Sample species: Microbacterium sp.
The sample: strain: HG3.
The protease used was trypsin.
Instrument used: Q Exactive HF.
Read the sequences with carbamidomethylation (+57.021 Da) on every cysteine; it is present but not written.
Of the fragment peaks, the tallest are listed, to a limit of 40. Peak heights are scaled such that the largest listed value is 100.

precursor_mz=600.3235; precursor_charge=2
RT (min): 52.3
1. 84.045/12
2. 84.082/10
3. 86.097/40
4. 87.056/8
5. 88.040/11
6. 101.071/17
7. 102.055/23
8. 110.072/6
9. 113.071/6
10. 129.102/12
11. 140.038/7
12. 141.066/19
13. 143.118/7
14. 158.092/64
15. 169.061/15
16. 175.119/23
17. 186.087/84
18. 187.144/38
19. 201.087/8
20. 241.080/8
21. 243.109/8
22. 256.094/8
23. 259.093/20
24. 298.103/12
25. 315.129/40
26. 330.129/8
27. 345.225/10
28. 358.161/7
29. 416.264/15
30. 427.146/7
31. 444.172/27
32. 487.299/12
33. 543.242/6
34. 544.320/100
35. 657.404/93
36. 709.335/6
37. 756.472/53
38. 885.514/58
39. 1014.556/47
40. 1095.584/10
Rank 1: NAEEVLGAAGIR
Reliability: likely, 75%
Runners-up: NAEEVLGAAGLR (unlikely, 25%)
Fragment matches for the leading candidate: 544.320 y6+, 657.404 y7+, 186.087 b2+, 158.092 a2+, 885.514 y9+, 756.472 y8+, 1014.556 y10+, 86.097 Imm-L/I, 315.129 b3+, 444.172 b4+, 175.119 y1+, 102.055 Imm-E, 259.093 int(EE), 416.264 y4+, 169.061 b2-NH3+, 84.045 Imm-E-H2O, 298.103 b3-NH3+, 487.299 y5+, 345.225 y3+, 241.080 int(EE-H2O), 201.087 int(AE), 87.056 a1+, 330.129 int(AEE), 427.146 b4-NH3+, 358.161 int(EEV), 543.242 b5+